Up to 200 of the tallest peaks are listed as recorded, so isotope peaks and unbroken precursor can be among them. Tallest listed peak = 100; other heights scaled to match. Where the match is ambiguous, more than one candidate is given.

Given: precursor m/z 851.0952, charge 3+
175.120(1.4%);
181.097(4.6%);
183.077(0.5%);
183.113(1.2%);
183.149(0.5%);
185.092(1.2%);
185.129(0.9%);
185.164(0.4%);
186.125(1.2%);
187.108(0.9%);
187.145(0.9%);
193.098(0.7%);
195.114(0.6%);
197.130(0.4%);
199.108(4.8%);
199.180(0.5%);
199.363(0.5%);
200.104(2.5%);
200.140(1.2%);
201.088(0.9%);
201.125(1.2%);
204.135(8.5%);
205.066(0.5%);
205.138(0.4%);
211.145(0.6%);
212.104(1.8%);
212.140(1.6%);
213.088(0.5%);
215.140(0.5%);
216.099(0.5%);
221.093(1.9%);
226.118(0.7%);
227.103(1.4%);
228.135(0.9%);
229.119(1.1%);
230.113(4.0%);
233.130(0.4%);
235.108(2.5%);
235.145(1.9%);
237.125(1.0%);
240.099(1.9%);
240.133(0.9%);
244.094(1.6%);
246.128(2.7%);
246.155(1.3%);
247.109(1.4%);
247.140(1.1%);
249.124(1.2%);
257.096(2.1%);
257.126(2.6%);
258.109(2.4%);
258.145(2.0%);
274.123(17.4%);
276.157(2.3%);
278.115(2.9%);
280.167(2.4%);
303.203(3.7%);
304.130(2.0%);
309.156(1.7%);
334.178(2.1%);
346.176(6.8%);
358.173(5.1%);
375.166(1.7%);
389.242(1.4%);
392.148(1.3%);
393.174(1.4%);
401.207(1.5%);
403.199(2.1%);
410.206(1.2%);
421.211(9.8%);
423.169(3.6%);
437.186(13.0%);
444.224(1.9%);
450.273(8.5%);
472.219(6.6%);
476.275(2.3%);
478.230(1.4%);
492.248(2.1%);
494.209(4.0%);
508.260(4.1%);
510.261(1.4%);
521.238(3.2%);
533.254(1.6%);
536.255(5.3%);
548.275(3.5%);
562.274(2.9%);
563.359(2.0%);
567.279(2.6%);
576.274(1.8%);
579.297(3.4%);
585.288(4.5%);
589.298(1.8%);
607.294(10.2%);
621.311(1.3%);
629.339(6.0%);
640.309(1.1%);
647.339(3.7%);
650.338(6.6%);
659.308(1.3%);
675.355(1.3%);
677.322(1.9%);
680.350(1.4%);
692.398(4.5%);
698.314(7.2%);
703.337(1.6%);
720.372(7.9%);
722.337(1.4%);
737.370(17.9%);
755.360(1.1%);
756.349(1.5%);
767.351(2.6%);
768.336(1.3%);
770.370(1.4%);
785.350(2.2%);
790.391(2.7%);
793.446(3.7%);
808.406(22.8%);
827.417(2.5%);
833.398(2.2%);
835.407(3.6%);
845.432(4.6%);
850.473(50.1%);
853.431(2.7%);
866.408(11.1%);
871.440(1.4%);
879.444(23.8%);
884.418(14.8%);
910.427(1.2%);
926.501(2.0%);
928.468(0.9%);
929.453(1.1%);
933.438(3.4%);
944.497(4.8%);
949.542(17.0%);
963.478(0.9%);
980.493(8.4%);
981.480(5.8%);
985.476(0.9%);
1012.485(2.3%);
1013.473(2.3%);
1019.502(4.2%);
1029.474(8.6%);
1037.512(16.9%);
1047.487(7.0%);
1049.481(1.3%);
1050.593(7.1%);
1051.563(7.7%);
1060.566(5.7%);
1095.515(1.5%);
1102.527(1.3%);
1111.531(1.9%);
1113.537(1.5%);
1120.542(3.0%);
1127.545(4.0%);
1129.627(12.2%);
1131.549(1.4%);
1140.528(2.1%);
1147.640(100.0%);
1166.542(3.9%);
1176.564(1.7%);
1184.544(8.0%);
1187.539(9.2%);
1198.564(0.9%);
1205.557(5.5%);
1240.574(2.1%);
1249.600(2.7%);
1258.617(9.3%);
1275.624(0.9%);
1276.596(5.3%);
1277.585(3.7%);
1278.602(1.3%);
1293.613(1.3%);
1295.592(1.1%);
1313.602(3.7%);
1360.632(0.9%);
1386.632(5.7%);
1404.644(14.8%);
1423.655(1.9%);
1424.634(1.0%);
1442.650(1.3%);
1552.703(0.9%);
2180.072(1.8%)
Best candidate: YGGPPPESVYTGAQPTVGTEIFVGK
Match confidence: secure
Could also be: nothing close
Mods: none; Precursor error: -0.2 ppm; Explained intensity: 43%; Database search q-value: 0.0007; Protein: Heterogeneous nuclear ribonucleoprotein Q (syncrip, Q6NUZ3); Residues: 144-168; Taxon: Danio rerio; Measured neutral mass: 2550.264 Da
Peak labels: 204.135 is y2, 303.203 is y3, 450.273 is y4, 563.359 is y5, 692.398 is y6, 793.446 is y7, 949.542 is y9, 1050.593 is y10, 1147.640 is y11, 221.093 is b2, 278.115 is b3, 375.166 is b4, 472.219 is b5, 698.314 is b7, 785.350 is b8, 884.418 is b9, 1047.487 is b10, 1205.557 is b12, 1276.596 is b13, 1404.644 is b14, 186.125 is y2-H2O, 187.108 is y2-NH3, 1129.627 is y11-H2O, 629.339 is y12-H2O++, 767.351 is b8-H2O, 866.408 is b9-H2O, 1029.474 is b10-H2O, 1187.539 is b12-H2O, 1386.632 is b14-H2O, 193.098 is a2, 444.224 is a5, 845.432 is prec-NH3+++, 181.097 is internal PT-H2O, 183.113 is internal TV-H2O, 195.114 is internal PP, 199.108 is internal PT, 200.104 is internal AQ, 201.125 is internal TV, 212.104 is internal GGP, 226.118 is internal QP, 227.103 is internal PE, 230.113 is internal TGA, 257.126 is internal GAQ, 258.145 is internal TVG, 309.156 is internal GGPP, 358.173 is internal TGAQ, 401.207 is internal GTEI, 421.211 is internal PPPE, 510.261 is internal PPESV, 585.288 is internal PTVGTE, 205.138 is y2 M+1

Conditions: Biological source: Danio rerio. Recorded for this sample: material: regenerating mandible tissue. The proteins had been digested by trypsin. Acquisition was done on Q Exactive HF. The software merged each recognised isotope cluster into one peak at charge 1.